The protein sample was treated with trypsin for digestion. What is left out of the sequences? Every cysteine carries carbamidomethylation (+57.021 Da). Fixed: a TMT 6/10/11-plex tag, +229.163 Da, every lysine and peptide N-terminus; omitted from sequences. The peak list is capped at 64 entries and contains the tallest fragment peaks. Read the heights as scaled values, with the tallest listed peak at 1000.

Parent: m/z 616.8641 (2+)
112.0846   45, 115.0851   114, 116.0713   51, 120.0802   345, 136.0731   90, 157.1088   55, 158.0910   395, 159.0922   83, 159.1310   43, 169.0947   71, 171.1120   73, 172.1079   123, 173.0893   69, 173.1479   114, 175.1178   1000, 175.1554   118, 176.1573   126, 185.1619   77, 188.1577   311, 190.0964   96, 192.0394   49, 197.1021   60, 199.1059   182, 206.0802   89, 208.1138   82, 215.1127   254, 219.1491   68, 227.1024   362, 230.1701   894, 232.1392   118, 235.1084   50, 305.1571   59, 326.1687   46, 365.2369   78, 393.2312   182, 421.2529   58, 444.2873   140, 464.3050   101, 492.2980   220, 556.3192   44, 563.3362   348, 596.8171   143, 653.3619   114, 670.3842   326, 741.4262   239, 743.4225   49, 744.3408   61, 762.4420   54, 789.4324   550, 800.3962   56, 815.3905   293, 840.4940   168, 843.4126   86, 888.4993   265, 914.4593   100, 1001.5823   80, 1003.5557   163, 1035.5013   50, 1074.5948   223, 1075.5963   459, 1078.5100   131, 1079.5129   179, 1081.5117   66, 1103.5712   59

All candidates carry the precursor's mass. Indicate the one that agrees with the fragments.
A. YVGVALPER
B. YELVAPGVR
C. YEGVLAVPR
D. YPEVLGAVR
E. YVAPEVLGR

E = YVAPEVLGR. Tally of matched b and y ions: 5 for A, 3 for B, 3 for C, 4 for D and 12 for E.

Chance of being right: 99%
Assignments: 136.07: immonium Y | 157.11: y1-H2O | 158.09: y1-NH3 | 159.09: y1-NH3+i | 169.09: internal-AP | 171.11: internal-VA | 175.12: y1 | 199.11: internal-PE-CO | 215.11: y2-NH3 | 227.10: internal-PE | 230.17: cleaved tag | 232.14: y2 | 326.17: internal-PEV | 365.24: a1 | 393.23: b1 | 444.29: y4 | 464.31: a2 | 492.30: b2 | 563.34: b3 | 653.36: y6-NH3 | 670.38: y6 | 741.43: y7 | 789.43: b5 | 840.49: y8 | 888.50: b6 | 1001.58: b7